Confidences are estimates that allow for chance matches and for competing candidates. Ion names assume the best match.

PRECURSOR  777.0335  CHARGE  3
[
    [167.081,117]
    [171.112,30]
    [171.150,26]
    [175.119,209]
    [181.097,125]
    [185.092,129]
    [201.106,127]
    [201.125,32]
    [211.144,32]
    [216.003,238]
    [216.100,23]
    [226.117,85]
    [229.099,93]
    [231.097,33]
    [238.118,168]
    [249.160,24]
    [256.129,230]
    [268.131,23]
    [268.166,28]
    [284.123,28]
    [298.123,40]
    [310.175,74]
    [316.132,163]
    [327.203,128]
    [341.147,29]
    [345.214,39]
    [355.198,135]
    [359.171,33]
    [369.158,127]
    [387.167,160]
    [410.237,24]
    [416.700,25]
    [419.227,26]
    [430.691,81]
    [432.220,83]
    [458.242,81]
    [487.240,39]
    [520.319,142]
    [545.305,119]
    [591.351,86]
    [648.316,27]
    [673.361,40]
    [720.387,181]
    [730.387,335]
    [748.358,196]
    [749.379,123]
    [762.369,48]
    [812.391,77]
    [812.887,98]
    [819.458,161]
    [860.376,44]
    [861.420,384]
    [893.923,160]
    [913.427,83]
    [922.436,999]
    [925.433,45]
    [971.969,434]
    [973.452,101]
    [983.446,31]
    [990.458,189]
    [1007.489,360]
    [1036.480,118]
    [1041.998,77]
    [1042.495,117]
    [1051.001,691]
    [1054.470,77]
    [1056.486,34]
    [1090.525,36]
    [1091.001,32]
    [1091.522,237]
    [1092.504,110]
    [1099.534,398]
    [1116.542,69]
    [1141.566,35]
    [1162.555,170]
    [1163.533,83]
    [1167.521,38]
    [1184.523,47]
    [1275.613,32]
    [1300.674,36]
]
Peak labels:
m/z 310.175: y2 +YK
m/z 520.319: y4 +PI
m/z 591.351: y5 +A
m/z 720.387: y6 +E
m/z 819.458: y7 +V
m/z 410.237: y7^2
m/z 1091.522: y20^2
Candidate: FDNGMIC(cam)ATENSAVVEAPIYK (90%)
Elemental formula: C101H157N25O34S2 | Theoretical neutral mass: 2328.0766 Da | Bonds covered: 6 of 20 | From protein: Aldehyde-alcohol dehydrogenase (adhE, A0AAX1K2M4) | Location: 251-271 | Taxon: Streptococcus mutans | Measured neutral mass: 2328.079 Da

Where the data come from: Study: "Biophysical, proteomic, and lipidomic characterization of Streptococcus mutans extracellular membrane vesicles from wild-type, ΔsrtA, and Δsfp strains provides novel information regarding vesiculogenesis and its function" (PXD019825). Species of origin: Streptococcus mutans serotype C. The proteins had been digested by trypsin. The mass spectrometer was Q Exactive HF.